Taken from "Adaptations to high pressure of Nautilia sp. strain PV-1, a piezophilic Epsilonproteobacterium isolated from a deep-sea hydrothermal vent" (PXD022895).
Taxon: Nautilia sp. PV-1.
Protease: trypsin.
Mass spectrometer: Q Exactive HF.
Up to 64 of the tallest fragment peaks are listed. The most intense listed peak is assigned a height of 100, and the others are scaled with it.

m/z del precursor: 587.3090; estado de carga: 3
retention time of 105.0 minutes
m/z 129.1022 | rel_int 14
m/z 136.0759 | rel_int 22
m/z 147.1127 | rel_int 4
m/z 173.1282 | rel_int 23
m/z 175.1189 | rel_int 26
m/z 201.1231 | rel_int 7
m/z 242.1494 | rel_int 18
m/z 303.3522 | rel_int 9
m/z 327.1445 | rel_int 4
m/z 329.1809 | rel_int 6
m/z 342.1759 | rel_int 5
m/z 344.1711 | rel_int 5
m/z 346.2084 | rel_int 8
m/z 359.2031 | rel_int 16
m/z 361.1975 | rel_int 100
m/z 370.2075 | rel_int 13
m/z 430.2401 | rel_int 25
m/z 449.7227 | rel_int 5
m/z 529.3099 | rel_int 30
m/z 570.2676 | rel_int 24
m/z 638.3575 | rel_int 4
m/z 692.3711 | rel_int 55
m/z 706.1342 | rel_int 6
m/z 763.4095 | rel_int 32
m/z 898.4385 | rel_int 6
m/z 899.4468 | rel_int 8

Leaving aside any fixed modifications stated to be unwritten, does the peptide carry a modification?
No, nothing to report.

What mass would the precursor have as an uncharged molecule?
1758.905 Da, the result of (m/z minus 1.00728) times 3.

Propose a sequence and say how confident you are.
SLDKGPWNVAYVAPSR - 99%

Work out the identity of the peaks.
{"175.1189": "y1+", "359.2031": "y3+", "430.2401": "y4+", "529.3099": "y5+", "692.3711": "y6+", "763.4095": "y7+", "201.1231": "b2+", "898.4385": "b8+", "449.7227": "b8++", "342.1759": "y3-NH3+", "173.1282": "a2+", "136.0759": "immonium Y"}

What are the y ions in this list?
y1, y3, y4, y5, y6 and y7.

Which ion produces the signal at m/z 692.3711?
Peak at m/z 692.3711, assigned y6+: the last 6 residues (YVAPSR), charge 1+.

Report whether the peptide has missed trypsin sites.
The chain stayed uncut after K4, which makes 1.